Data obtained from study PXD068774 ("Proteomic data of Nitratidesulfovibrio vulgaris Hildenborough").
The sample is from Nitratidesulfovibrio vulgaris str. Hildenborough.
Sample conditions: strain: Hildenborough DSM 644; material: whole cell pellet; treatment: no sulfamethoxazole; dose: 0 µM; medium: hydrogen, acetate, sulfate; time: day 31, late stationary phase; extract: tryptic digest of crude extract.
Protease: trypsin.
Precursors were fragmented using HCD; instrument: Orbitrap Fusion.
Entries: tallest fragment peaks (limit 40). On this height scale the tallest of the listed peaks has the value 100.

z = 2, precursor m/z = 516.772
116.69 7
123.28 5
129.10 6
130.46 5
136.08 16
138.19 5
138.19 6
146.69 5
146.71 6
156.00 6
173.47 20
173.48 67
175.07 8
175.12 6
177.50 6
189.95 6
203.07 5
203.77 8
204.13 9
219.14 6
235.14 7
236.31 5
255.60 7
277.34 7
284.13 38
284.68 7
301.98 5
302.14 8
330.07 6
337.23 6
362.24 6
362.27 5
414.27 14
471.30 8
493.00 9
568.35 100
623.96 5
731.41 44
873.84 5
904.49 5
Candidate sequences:
1. DSVYPGPIGK (99%)
Mods: none
Calculated mass: 1031.5288 Da
Matched intensity: 52%
Bond coverage: 6 of 9
Observed mass: 1031.529 Da
Peptide ends: one end was not made by the enzyme
Annotation: 129.10 [y1-H2O]; 136.08 [imm. Y]; 175.07 [a2]; 203.07 [b2]; 204.13 [y2]; 284.13 [b3-H2O]; 284.68 [y6^2]; 302.14 [b3]; 414.27 [y4]; 471.30 [y5]; 568.35 [y6]; 731.41 [y7]